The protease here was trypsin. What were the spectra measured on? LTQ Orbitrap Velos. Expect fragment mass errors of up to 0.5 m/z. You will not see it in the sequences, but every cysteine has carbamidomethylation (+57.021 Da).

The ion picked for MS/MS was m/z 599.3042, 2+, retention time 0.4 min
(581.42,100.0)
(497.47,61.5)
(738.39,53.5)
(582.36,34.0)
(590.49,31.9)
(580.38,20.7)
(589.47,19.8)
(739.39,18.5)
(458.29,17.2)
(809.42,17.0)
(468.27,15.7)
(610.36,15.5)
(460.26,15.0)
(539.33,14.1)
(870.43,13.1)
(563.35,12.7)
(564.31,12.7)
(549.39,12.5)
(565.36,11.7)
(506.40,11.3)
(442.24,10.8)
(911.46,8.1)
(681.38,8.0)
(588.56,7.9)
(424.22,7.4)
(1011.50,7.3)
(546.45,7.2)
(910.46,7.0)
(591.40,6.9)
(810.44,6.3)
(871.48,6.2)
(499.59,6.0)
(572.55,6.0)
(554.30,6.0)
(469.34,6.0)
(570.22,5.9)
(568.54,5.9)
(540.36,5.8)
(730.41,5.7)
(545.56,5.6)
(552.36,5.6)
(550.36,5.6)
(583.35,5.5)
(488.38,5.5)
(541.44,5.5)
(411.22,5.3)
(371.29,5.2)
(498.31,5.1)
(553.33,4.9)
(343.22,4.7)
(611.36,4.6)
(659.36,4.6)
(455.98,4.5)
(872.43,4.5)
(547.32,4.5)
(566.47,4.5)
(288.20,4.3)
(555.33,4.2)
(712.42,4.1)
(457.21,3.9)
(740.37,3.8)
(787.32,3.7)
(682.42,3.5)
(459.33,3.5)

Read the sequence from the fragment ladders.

In neutral form, the 2+ precursor at m/z 599.3042 has a mass of 1196.594 Da.

y ladder as read from the C-terminus, with water plus a proton (19.018) as the base:
y? 411.22: +392.20 = a stretch of undetermined residues
y? 468.27: +57.05 = G
y? 539.33: +71.06 = A
y? 610.36: +71.03 = A
y? 681.38: +71.02 = A
y? 738.39: +57.01 = G
y? 809.42: +71.03 = A
y? 910.46: +101.04 = T
y? 1011.50: +101.04 = T
MH+ minus the last y ion: 186.10 = perhaps W, or A + D, or E + G, or S + V (order unknown)

b series from the N-terminal end, starting value H+ (1.007):
b? 288.20: +287.19 = perhaps M + R, or T + W (order unknown)
b? 460.26: +172.06 = perhaps A + T, or D + G (order unknown)
b? 659.36: +199.10 = perhaps A + K/Q (order unknown)
b? 730.41: +71.05 = A
b? 787.32: +56.91 = G
Subtracting water and the last b ion from MH+: 392.27 = a stretch of undetermined residues

From these steps alone: [186.10]TTAGAAAG[392.20].

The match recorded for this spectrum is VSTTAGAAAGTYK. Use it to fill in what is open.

VS accounts for the 186.10 gap (calc. 186.100).
TYK accounts for the 392.20 gap (calc. 392.206).
Total: 1196.604 Da calculated, 1196.594 Da from the precursor.

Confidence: secure, 99%
Peak assignments:
- 288.20: b3
- 371.29: b4-H2O
- 411.22: y3
- 442.24: b5-H2O
- 460.26: b5
- 468.27: y4
- 469.34: y4 iso1
- 497.47: y11-H2O++
- 506.40: y11++
- 539.33: y5
- 540.36: y5 iso1
- 570.22: b7-H2O
- 590.49: precursor-H2O++
- 610.36: y6
- 611.36: y6 iso1
- 659.36: b8
- 681.38: y7
- 682.42: y7 iso1
- 712.42: b9-H2O
- 730.41: b9
- 738.39: y8
- 739.39: y8 iso1
- 787.32: b10
- 809.42: y9
- 810.44: y9 iso1
- 870.43: b11-H2O
- 871.48: b11-H2O iso1
- 910.46: y10
- 1011.50: y11